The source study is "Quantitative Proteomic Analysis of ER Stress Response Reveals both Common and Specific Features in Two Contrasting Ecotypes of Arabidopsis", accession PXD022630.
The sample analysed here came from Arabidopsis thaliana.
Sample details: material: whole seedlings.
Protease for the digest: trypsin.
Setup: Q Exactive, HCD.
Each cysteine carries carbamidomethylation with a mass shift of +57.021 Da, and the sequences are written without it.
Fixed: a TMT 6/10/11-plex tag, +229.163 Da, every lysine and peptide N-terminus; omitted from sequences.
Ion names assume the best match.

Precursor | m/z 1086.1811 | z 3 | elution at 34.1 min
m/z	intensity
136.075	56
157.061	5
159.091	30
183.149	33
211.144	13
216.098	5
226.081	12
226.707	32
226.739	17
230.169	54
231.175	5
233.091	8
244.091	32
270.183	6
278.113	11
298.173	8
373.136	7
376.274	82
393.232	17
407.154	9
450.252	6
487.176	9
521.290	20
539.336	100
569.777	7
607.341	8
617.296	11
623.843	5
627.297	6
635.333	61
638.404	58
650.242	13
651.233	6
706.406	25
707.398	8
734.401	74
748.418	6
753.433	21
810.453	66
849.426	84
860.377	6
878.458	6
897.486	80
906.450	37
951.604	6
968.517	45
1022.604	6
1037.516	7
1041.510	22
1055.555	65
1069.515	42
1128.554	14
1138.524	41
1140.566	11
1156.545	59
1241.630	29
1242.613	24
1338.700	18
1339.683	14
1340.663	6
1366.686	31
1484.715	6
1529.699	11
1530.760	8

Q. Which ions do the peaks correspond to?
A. y1 +K at 376.274; y2 +Y at 539.336; y3 +V at 638.404; y4 +D at 753.433; y5 +G at 810.453; y6 +S at 897.486; y7 +A at 968.517; y8 +S at 1055.555; y9 +W at 1241.630; y11 +NE at 1484.715; b1 +Y at 393.232; b2 +G at 450.252; b3 +A at 521.290; b4 +N at 635.333; b5 +V at 734.401; b6 +D at 849.426; b7 +G at 906.450; b8 +Y at 1069.515; b9 +S at 1156.545; b11 +PI at 1366.686; b9-H2O at 1138.524; a4 at 607.341; a5 at 706.406; a7 at 878.458; a8 at 1041.510; a9 at 1128.554; a11 at 1338.700; internal PI-CO at 183.149; internal PI at 211.144; internal ASG at 216.098; internal NE-H2O at 226.081; internal NE at 244.091; internal YN at 278.113; internal SPI at 298.173; internal ENE at 373.136; internal YNE at 407.154; internal NENE at 487.176; internal PIYNE at 617.296; imm. Y at 136.075; imm. W at 159.091; intact tag at 230.169; intact tag isotope at 231.175; a5 isotope at 707.398; y9 isotope at 1242.613; a11 isotope at 1339.683

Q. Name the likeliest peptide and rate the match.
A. YGANVDGYSPIYNENEWSASGDVYK - 99%